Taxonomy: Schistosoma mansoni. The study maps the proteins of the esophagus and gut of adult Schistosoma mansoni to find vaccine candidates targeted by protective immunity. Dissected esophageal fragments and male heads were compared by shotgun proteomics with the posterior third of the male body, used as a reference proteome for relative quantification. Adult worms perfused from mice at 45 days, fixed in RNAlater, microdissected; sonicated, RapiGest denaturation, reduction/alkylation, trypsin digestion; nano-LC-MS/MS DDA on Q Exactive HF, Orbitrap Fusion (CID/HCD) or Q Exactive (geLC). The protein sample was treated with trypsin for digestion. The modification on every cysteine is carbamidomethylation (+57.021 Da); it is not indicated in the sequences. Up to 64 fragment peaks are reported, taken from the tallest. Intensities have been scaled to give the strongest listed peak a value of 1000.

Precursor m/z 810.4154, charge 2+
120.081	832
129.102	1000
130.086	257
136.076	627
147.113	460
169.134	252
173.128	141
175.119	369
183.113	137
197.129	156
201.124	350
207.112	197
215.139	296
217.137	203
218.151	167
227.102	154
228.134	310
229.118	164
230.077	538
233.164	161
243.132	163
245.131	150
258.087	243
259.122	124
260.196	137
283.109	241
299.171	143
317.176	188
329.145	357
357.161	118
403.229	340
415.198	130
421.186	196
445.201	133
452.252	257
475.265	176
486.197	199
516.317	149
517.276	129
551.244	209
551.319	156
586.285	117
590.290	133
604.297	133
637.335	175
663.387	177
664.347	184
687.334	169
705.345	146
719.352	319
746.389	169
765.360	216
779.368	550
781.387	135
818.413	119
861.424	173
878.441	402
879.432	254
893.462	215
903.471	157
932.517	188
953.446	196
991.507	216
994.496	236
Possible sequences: {"GSSNVIMLVGLQGCGK": "good"}
Mods: only the fixed ones
Elemental formula: C67H118N20O22S2
Monoisotopic mass: 1618.8171 Da
Precursor mass error: -0.5 ppm
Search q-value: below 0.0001
Protein: Signal recognition particle 54 kDa protein (G4VKV4)
Neutral mass: 1618.816 Da
Order not fixed by the main ion series: G1-V5, I6-L8, G10-Q12, G13-G15
Identified fragments:
y1	147.11
y4	421.19
y7	719.35
y8	818.41
b5	445.20
y1-H2O	129.10
y1-NH3	130.09